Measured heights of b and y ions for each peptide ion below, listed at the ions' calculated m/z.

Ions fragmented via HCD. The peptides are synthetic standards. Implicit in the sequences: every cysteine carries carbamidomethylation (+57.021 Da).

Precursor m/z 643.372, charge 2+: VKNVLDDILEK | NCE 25
[
147.113 = 11 [y1]
228.171 = 56 [b2]
276.155 = 9 [y2]
342.214 = 17 [b3]
389.239 = 7 [y3]
441.282 = 18 [b4]
449.256 = 1 [b8++]
502.324 = 12 [y4]
505.798 = 1 [b9++]
529.790 = 1 [y9++]
554.366 = 9 [b5]
570.319 = 2 [b10++]
593.838 = 48 [y10++]
617.350 = 16 [y5]
669.393 = 10 [b6]
732.377 = 20 [y6]
784.420 = 7 [b7]
845.461 = 44 [y7]
897.504 = 4 [b8]
944.530 = 21 [y8]
1010.588 = 5 [b9]
1058.573 = 100 [y9]
1139.631 = 8 [b10]
1186.668 = 1 [y10]
]

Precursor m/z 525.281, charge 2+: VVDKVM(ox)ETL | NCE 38
[
132.102 = 100 [y1]
199.144 = 56 [b2]
233.150 = 39 [y2]
314.171 = 8 [b3]
344.689 = 3 [b6++]
362.192 = 4 [y3]
409.210 = 8 [b7++]
442.266 = 34 [b4]
509.228 = 13 [y4]
541.334 = 20 [b5]
608.296 = 5 [y5]
688.370 = 13 [b6]
736.391 = 9 [y6]
817.412 = 12 [b7]
851.418 = 42 [y7]
918.460 = 6 [b8]
950.486 = 17 [y8]
]

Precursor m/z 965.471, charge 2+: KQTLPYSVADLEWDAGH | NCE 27
[
156.077 = 64 [y1]
213.098 = 41 [y2]
257.161 = 20 [b2]
284.135 = 42 [y3]
358.208 = 15 [b3]
399.162 = 27 [y4]
471.293 = 100 [b4]
552.290 = 2 [b10++]
568.345 = 3 [b5]
585.242 = 32 [y5]
714.284 = 17 [y6]
730.328 = 17 [y13++]
731.409 = 8 [b6]
786.870 = 5 [y14++]
818.441 = 6 [b7]
823.907 = 3 [b14++]
827.368 = 30 [y7]
917.509 = 17 [b8]
942.395 = 16 [y8]
988.546 = 8 [b9]
1013.432 = 30 [y9]
1103.573 = 14 [b10]
1112.501 = 10 [y10]
1199.533 = 12 [y11]
1216.657 = 7 [b11]
1345.700 = 9 [b12]
1362.596 = 5 [y12]
1459.649 = 51 [y13]
1572.733 = 2 [y14]
]

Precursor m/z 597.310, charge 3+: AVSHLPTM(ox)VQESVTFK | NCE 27
[
147.113 = 11 [y1]
171.113 = 13 [b2]
258.145 = 2 [b3]
294.181 = 14 [y2]
353.698 = 1 [b7++]
395.229 = 26 [y3]
419.719 = 10 [y7++]
427.215 = 53 [b8++]
469.253 = 11 [y8++]
476.750 = 20 [b9++]
494.297 = 11 [y4]
508.288 = 37 [b5]
540.779 = 7 [b10++]
542.771 = 6 [y9++]
581.329 = 41 [y5]
605.300 = 7 [b11++]
641.821 = 9 [y11++]
698.350 = 6 [b13++]
698.363 = 6 [y12++]
706.388 = 23 [b7]
710.372 = 100 [y6]
748.874 = 3 [b14++]
810.409 = 24 [y14++]
822.409 = 8 [b15++]
838.430 = 89 [y7]
853.424 = 66 [b8]
859.943 = 2 [y15++]
937.499 = 69 [y8]
952.492 = 27 [b9]
1080.551 = 3 [b10]
1084.534 = 3 [y9]
1282.635 = 7 [y11]
]

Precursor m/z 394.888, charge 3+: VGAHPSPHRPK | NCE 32
[
157.097 = 16 [b2]
317.693 = 18 [y5++]
409.735 = 21 [y7++]
478.265 = 14 [y8++]
542.294 = 12 [y10++]
634.378 = 35 [y5]
721.410 = 10 [y6]
818.463 = 100 [y7]
]

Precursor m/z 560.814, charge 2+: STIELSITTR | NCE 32
[
175.119 = 7 [y1]
189.087 = 18 [b2]
276.167 = 3 [y2]
289.169 = 1 [y5++]
302.171 = 6 [b3]
345.711 = 1 [y6++]
377.214 = 16 [y3]
431.214 = 11 [b4]
466.774 = 1 [y8++]
490.298 = 15 [y4]
544.298 = 1 [b5]
577.330 = 71 [y5]
690.414 = 78 [y6]
819.457 = 100 [y7]
932.541 = 37 [y8]
1033.589 = 1 [y9]
]

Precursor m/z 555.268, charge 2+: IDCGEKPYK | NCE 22
[
147.113 = 7 [y1]
229.118 = 14 [b2]
310.176 = 1 [y2]
389.149 = 8 [b3]
407.229 = 11 [y3]
441.213 = 100 [y7++]
498.726 = 39 [y8++]
535.324 = 9 [y4]
575.213 = 8 [b5]
664.366 = 2 [y5]
703.308 = 4 [b6]
721.388 = 13 [y6]
881.419 = 22 [y7]
963.424 = 8 [b8]
996.445 = 14 [y8]
]

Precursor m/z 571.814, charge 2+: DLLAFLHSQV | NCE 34
[
118.086 = 73 [y1]
229.118 = 100 [b2]
246.145 = 1 [y2]
333.177 = 3 [y3]
342.202 = 32 [b3]
365.698 = 1 [y6++]
413.239 = 11 [b4]
449.245 = 1 [b8++]
457.758 = 3 [y8++]
470.236 = 29 [y4]
514.300 = 1 [y9++]
560.308 = 2 [b5]
583.320 = 12 [y5]
673.392 = 1 [b6]
730.388 = 20 [y6]
801.425 = 32 [y7]
810.451 = 1 [b7]
897.483 = 3 [b8]
914.509 = 15 [y8]
]

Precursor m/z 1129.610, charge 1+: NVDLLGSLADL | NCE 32
[
132.102 = 1 [y1]
214.119 = 47 [b2]
247.129 = 3 [y2]
318.166 = 3 [y3]
329.146 = 100 [b3]
431.250 = 1 [y4]
442.230 = 52 [b4]
518.282 = 1 [y5]
555.314 = 15 [b5]
575.304 = 1 [y6]
612.335 = 7 [b6]
688.388 = 2 [y7]
699.367 = 11 [b7]
812.451 = 3 [b8]
883.488 = 1 [b9]
]

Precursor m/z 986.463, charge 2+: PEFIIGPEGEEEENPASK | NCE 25
[
147.113 = 1 [y1]
227.103 = 16 [b2]
234.145 = 3 [y2]
305.182 = 1 [y3]
374.171 = 44 [b3]
402.235 = 14 [y4]
487.255 = 59 [b4]
516.278 = 8 [y5]
600.339 = 34 [b5]
645.320 = 3 [y6]
657.361 = 17 [b6]
686.797 = 4 [y13++]
743.339 = 6 [y14++]
774.363 = 3 [y7]
799.881 = 2 [y15++]
873.415 = 7 [y16++]
883.456 = 3 [b8]
903.405 = 3 [y8]
937.936 = 1 [y17++]
940.477 = 1 [b9]
1032.448 = 2 [y9]
1069.520 = 2 [b10]
1089.469 = 8 [y10]
1198.563 = 1 [b11]
1218.512 = 1 [y11]
1315.565 = 41 [y12]
1327.605 = 1 [b12]
1372.586 = 100 [y13]
1456.648 = 3 [b13]
1485.670 = 37 [y14]
1570.691 = 6 [b14]
1598.754 = 6 [y15]
1738.781 = 1 [b16]
1745.823 = 3 [y16]
1825.813 = 1 [b17]
]

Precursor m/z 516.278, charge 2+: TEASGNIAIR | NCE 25
[
175.119 = 4 [y1]
231.098 = 68 [b2]
288.203 = 2 [y2]
302.135 = 15 [b3]
322.198 = 1 [y6++]
359.240 = 8 [y3]
365.714 = 1 [y7++]
389.167 = 3 [b4]
401.233 = 4 [y8++]
446.188 = 1 [b5]
465.754 = 2 [y9++]
472.324 = 4 [y4]
560.231 = 1 [b6]
586.367 = 4 [y5]
643.389 = 17 [y6]
673.315 = 1 [b7]
730.421 = 36 [y7]
744.352 = 1 [b8]
801.458 = 100 [y8]
857.436 = 1 [b9]
930.500 = 2 [y9]
]